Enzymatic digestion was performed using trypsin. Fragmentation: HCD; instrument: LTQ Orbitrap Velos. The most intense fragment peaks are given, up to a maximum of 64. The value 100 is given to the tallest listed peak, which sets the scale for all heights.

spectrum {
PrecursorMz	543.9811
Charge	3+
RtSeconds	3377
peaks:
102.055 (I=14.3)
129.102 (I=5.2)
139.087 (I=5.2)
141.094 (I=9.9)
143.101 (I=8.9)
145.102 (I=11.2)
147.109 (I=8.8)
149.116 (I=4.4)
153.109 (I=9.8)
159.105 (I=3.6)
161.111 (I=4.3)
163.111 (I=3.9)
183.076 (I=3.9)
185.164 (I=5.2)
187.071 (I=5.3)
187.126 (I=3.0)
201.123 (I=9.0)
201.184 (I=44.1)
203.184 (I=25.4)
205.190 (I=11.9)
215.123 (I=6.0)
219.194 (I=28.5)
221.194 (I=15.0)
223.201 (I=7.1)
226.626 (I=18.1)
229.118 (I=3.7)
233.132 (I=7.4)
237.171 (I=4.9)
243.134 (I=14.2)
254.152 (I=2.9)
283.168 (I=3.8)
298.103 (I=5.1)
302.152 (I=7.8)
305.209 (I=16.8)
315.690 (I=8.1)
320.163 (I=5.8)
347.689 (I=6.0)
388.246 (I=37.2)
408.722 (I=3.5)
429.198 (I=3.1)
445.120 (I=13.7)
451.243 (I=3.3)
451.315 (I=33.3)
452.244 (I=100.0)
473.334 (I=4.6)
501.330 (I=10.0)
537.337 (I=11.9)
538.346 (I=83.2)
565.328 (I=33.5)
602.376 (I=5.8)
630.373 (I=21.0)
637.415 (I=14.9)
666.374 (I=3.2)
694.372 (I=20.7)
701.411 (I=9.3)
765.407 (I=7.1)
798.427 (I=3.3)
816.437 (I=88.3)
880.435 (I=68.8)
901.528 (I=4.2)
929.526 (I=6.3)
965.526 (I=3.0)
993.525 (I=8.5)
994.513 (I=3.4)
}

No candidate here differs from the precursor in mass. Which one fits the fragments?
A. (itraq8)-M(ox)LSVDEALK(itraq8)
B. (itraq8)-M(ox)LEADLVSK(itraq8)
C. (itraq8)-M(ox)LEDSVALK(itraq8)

The answer is B.

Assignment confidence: 0.99
Peak identities: 451.32 y1, 538.35 y2, 637.42 y3, 452.24 b1, 565.33 b2, 694.37 b3, 765.41 b4, 880.44 b5, 993.53 b6, 501.33 b2-CH4SO, 630.37 b3-CH4SO, 701.41 b4-CH4SO, 816.44 b5-CH4SO, 929.53 b6-CH4SO, 537.34 a2, 666.37 a3, 965.53 a6, 429.20 int LEAD, 102.06 imm E, 305.21 whole tag, 994.51 b6 iso1